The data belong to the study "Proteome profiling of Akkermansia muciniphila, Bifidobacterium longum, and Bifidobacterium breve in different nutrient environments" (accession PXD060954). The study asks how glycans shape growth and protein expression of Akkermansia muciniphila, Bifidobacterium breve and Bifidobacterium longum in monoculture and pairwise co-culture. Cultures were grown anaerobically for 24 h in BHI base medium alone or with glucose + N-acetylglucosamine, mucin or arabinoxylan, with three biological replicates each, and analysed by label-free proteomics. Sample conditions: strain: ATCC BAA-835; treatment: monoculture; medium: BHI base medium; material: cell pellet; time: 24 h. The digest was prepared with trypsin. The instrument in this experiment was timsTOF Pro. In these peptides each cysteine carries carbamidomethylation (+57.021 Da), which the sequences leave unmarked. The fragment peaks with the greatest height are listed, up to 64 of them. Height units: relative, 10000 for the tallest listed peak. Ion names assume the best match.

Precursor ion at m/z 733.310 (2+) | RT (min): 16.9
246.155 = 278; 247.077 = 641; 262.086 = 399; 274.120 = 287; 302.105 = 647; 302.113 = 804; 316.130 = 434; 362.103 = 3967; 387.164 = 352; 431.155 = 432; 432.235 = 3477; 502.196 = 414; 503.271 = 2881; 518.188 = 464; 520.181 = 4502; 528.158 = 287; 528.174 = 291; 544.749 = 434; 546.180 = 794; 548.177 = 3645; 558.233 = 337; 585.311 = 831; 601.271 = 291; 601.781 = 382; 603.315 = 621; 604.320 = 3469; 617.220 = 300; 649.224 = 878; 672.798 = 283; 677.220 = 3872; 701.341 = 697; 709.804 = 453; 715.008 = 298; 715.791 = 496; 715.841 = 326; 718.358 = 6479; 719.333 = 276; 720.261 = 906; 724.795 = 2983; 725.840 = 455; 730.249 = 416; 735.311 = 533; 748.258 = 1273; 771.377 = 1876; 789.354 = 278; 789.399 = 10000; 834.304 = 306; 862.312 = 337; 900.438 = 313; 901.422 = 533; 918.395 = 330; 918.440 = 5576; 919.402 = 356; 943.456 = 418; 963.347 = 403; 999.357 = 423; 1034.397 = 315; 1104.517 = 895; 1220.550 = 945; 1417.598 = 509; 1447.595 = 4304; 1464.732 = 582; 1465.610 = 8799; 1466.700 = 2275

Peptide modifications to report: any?
No, none to report.

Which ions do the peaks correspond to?
789.399 = y7; 1465.610 = prec; 718.358 = y6; 918.440 = y8; 520.181 = a4; 362.103 = b3; 677.220 = b5; 548.177 = b4; 432.235 = y3; 604.320 = y5; 724.795 = prec-17^2+; 503.271 = y4; 771.377 = y7-18; 748.258 = b6; 720.261 = a6; 1104.517 = y9; 649.224 = a5; 302.113 = internal DW; 546.180 = internal DDWE; 701.341 = y6-17; 247.077 = b2; 901.422 = y8-17; 316.130 = internal WE; 431.155 = internal DWE; 730.249 = b6-18; 502.196 = internal DWEA; 963.347 = b8; 387.164 = internal WEA; 862.312 = b7; 1034.397 = b9; 900.438 = y8-18; 834.304 = a7; 601.271 = y10-18^2+; 274.120 = internal DW-28; 246.155 = y2

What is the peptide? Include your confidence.
* MDDWEANTAWAR - almost certain

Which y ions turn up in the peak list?
y2, y3, y4, y5, y6, y7, y8 and y9.

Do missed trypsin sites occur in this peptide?
There are none.

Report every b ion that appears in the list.
b2, b3, b4, b5, b6, b7, b8 and b9.

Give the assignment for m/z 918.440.
The peak at m/z 918.440 is the ion y8, which here means the last 8 residues (EANTAWAR), charge 1+.